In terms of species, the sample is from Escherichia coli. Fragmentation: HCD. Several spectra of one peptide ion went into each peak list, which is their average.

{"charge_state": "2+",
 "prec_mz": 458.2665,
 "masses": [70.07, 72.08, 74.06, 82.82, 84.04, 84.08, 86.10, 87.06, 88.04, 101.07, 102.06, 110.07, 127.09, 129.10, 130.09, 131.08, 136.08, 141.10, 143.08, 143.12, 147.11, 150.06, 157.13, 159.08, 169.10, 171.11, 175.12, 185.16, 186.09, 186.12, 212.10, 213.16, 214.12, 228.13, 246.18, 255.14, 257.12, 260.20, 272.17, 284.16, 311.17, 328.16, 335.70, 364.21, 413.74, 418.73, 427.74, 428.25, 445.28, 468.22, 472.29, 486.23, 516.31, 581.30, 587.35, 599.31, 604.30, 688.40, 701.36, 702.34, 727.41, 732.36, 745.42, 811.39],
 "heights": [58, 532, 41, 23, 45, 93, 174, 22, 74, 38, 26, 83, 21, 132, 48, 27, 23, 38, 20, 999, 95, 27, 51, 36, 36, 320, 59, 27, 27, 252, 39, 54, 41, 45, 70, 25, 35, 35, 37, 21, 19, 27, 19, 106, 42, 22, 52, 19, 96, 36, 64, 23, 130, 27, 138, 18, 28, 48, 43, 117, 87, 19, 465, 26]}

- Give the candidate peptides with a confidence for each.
  1. AVGTAAGQIK, firm

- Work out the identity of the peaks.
  147.11 = y1, 260.20 = y2, 445.28 = y4, 516.31 = y5, 587.35 = y6, 688.40 = y7, 745.42 = y8, 171.11 = b2, 228.13 = b3, 129.10 = y1-18, 130.09 = y1-17, 428.25 = y4-17, 335.70 = y7-18^2, 727.41 = y8-18, 364.21 = y8-18^2, 413.74 = y9-18^2, 311.17 = b4-18, 143.12 = a2, 131.08 = GT-28 internal, 143.08 = AA internal, 159.08 = GT internal, 186.09 = GQ internal, 257.12 = AGQ internal, 328.16 = AAGQ internal, 72.08 = immonium V, 74.06 = immonium T, 84.04 = immonium Q-17, 84.08 = immonium K-17, 86.10 = immonium L/I, 101.07 = immonium Q